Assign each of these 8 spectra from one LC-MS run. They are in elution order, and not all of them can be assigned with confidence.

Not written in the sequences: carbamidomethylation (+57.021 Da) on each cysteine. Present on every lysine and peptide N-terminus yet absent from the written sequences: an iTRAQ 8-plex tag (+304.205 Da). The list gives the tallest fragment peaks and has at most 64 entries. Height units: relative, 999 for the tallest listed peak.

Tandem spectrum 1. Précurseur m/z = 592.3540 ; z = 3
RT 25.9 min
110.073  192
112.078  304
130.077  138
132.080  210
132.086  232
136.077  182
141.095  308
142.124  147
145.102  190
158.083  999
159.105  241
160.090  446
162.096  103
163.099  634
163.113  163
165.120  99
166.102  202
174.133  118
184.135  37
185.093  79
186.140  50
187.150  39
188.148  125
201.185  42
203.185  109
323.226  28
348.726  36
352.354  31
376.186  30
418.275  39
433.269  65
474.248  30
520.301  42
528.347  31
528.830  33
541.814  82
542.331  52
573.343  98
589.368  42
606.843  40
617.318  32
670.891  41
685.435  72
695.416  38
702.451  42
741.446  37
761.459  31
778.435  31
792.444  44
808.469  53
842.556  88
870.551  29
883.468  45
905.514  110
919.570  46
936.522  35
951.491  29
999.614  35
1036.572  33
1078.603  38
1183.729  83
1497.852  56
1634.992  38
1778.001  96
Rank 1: QRLPAPDEKI
How sure: 0.90
Modified residues: only the fixed ones | Precursor mass error: -9.0 ppm | Order not shown by the fragments: P4-A5, E8-I10
Fragment assignments:
433.269  b1
541.814  b7^2+
589.368  b2
685.435  b3-17
702.451  b3
808.469  y4
870.551  b5
905.514  y5

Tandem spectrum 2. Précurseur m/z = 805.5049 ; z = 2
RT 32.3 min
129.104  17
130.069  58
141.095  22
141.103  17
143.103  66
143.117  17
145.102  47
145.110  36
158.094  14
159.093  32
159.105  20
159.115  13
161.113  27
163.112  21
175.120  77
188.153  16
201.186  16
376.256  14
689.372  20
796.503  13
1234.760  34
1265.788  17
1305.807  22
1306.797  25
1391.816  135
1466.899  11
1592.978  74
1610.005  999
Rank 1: ALKAWSVAR
How sure: 0.90
Modified residues: only the fixed ones | Precursor mass error: +1.7 ppm | Taxon: Bos taurus | Order not shown by the fragments: L2-K3, A4-S6, V7-A8
Fragment assignments:
158.094  y1-17
159.093  imm(W)
175.120  y1
376.256  b1
689.372  y6
796.503  precursor-18^2+
1234.760  y8
1265.788  b6
1610.005  precursor

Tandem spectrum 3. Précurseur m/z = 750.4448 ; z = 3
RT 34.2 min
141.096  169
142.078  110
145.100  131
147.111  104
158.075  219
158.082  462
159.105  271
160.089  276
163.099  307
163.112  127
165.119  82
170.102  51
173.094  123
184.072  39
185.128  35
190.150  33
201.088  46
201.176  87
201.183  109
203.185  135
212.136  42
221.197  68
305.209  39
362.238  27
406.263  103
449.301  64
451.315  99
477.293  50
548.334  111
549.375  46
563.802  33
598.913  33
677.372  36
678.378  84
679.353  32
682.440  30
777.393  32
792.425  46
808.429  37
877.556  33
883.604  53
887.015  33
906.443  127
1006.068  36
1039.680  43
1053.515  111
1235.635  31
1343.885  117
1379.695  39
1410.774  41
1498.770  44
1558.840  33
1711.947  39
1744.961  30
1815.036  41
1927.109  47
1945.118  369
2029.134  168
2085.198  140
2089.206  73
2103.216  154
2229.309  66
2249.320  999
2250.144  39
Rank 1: TAAENDFVTLKK
How sure: 0.90
Modified residues: only the fixed ones | Precursor mass error: -3.1 ppm | Taxon: Homo sapiens | Order not shown by the fragments: N5-D6, T9-L10
Fragment assignments:
305.209  intact tag
406.263  b1
449.301  a2
451.315  y1
477.293  b2
548.334  b3
549.375  y4^2+
598.913  y5^2+
677.372  b4
883.604  y2
887.015  y10^2+
906.443  b6
1053.515  b7
1235.635  b9-18
1343.885  y6
2249.320  precursor

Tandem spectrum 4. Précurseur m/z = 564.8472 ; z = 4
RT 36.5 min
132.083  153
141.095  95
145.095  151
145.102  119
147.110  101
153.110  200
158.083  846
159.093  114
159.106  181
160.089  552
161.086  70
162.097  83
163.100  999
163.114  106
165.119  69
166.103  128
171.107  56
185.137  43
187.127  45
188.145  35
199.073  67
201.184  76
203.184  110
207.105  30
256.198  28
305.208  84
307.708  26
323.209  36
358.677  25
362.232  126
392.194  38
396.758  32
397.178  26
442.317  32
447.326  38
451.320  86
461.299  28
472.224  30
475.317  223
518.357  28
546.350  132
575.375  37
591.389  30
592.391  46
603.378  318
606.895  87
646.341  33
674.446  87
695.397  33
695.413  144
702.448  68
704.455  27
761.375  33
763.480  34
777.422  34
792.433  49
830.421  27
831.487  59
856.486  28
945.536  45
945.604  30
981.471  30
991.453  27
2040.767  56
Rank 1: GLAGVENVSELKK
How sure: 0.99
Modified residues: only the fixed ones | Precursor mass error: -0.9 ppm | Taxon: Mus musculus | Order not shown by the fragments: S9-L11
Fragment assignments:
362.232  b1
442.317  y2^2+
447.326  a2
451.320  y1
475.317  b2
518.357  a3
546.350  b3
603.378  b4
606.895  y5^2+
702.448  b5
704.455  y7-18^2+
831.487  b6
945.536  b7

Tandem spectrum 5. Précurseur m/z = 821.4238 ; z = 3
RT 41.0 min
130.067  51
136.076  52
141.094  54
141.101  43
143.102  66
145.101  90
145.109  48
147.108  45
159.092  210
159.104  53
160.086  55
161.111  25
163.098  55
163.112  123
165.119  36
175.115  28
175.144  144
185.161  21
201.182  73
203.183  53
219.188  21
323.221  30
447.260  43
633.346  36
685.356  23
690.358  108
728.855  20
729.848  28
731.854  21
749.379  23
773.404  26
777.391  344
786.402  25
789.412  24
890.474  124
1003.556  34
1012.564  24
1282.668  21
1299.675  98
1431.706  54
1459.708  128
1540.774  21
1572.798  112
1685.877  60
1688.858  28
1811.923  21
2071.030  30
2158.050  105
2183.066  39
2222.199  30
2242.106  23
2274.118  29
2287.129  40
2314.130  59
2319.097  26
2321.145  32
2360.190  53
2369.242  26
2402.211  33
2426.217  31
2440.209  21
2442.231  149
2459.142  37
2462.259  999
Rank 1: SQQELDDALQIGSLREEAR
How sure: 0.60
Competing matches: none of these (confidence 0.40)
Fragment assignments:
175.115  y1
777.391  b4
890.474  b5
1012.564  y9-18
1572.798  y14
1685.877  y15
2071.030  y18
2462.259  precursor

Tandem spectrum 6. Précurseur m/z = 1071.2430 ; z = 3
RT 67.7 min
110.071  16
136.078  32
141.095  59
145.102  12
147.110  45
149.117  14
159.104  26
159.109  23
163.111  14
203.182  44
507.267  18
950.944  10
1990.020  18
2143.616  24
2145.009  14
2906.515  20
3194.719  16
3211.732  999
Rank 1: SDLEMQYETLQEELMALKK
How sure: 0.60
Competing matches: none of these (confidence 0.40)
Fragment assignments:
136.078  imm(Y)
507.267  b2
2145.009  b15
3211.732  precursor

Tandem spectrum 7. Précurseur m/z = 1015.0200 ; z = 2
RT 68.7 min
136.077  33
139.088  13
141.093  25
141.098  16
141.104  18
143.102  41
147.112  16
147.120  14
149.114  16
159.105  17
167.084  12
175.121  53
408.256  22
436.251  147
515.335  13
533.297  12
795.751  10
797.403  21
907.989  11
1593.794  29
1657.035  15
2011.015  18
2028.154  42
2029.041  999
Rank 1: MPCTEDYLSLILNR
How sure: 0.90
Modified residues: only the fixed ones | Precursor mass error: -3.6 ppm | Taxon: Bos taurus | Order not shown by the fragments: C3-L10, I11-N13
Fragment assignments:
136.077  imm(Y)
175.121  y1
408.256  a1
436.251  b1
515.335  y4
533.297  b2
797.403  y13^2+
1593.794  y13
2029.041  precursor

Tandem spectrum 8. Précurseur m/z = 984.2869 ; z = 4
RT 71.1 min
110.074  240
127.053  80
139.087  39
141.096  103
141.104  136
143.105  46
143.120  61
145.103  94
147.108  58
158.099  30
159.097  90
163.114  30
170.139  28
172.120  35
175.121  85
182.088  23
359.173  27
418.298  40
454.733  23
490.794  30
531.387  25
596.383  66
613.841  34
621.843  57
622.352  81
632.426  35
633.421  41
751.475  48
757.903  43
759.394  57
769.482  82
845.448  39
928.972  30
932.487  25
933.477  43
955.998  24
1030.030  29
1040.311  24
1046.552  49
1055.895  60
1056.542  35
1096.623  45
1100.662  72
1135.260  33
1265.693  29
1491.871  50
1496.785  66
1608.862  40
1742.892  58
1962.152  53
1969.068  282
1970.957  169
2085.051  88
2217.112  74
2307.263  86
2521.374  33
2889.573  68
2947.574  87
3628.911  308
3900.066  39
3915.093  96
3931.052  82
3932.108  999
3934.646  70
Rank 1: IITHPNFNGNTLDNDIM(+15.99)LIKLSSPATLNSR
How sure: 0.90
Modified residues: oxidation on M17 | Precursor mass error: -1.5 ppm | Taxon: Sus scrofa | Order not shown by the fragments: P5-N6, F7-D15, I16-K20, S23-S29
Fragment assignments:
110.074  imm(H)
175.121  y1
359.173  y3-17
418.298  b1
490.794  b6^2+
531.387  b2
632.426  b3
633.421  int KLS
751.475  b4-18
769.482  b4
845.448  y8
932.487  y9
1055.895  y26^3+
1135.260  y28^3+
1496.785  b11-17
1608.862  b12-18
1970.957  b15
2889.573  b20

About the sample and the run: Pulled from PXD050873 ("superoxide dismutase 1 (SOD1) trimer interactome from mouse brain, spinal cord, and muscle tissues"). The origin of the sample is Mus musculus. Sample conditions: genotype: wild type; material: skeletal muscle; extract: bead-bound proteins from SOD1 pull-down. The digesting enzyme was trypsin. Run on 5800 TOF/TOF.